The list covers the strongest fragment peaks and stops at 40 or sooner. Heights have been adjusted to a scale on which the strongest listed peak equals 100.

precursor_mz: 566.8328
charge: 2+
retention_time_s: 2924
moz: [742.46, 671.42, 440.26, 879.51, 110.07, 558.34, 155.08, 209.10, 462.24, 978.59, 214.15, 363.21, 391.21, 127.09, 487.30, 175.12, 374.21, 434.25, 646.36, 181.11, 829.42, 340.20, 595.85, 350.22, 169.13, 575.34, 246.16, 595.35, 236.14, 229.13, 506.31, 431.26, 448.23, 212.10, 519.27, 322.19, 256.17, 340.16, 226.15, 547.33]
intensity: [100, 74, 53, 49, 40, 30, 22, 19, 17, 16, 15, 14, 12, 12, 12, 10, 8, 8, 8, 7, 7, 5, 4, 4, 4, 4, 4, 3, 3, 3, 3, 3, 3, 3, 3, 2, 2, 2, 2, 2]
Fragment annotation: y1+ +R 175.12, y2+ +A 246.16, y3+ +Q 374.21, y4+ +I 487.30, y5+ +A 558.34, y6+ +L 671.42, y7+ +A 742.46, y8+ +H 879.51, y8++ 440.26, y9+ +V 978.59, b2+ +GP 155.08, b4+ +VH 391.21, b5+ +A 462.24, b6+ +L 575.34, b7+ +A 646.36, y2-NH3+ 229.13, y7-NH3++ 363.21, b3-H2O+ 236.14, a2+ 127.09, a3+ 226.15, a5+ 434.25, internal HA-CO 181.11, internal HA 209.10, internal ALA 256.17, internal HAL 322.19, immonium H 110.07
Possible sequences: {"GPVHALAIQAR": 0.99}
Elemental formula: C50H85N17O13; Monoisotopic mass: 1131.6513 Da; Share of listed intensity explained: 90%; Backbone bonds with an ion: 9 of 10; From protein: BolA-like protein 1 (BOLA1, Q9Y3E2); Organism: Homo sapiens; Order not fixed by the main ion series: G1-P2

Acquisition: The sample is from Homo sapiens. Fragmented by HCD.